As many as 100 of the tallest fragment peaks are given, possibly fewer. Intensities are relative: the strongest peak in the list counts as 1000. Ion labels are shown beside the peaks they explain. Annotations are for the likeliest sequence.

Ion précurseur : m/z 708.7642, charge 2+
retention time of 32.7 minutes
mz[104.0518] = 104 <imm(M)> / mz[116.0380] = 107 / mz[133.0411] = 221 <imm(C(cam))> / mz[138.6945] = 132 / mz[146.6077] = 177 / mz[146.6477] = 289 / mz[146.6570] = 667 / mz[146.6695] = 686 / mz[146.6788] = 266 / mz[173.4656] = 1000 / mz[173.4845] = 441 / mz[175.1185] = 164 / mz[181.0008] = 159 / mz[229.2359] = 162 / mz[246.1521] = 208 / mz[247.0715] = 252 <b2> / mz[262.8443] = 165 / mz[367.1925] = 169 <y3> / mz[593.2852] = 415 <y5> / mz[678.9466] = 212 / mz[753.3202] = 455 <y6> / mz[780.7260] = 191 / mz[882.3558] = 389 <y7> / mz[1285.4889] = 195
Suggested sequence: MDC(cam)QEC(cam)PEGYK (0.99)
Modified residues: carbamidomethylation on C3 and carbamidomethylation on C6 | Chemical formula: C56H85N15O22S3 | Calculated monoisotopic mass: 1415.5156 Da | Precursor mass error: -1.2 ppm | Bonds covered: 5 of 10 | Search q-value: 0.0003 | Measured neutral mass: 1415.514 Da

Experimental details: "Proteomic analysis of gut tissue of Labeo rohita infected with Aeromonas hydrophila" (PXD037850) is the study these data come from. Origin (species): Labeo rohita. Experimental condition: material: intestine tissue; treatment: vehicle (PBS injection); time: 48 hours post infection. Proteolysis: trypsin. Instrument used: Orbitrap Fusion. Fragmentation used: HCD.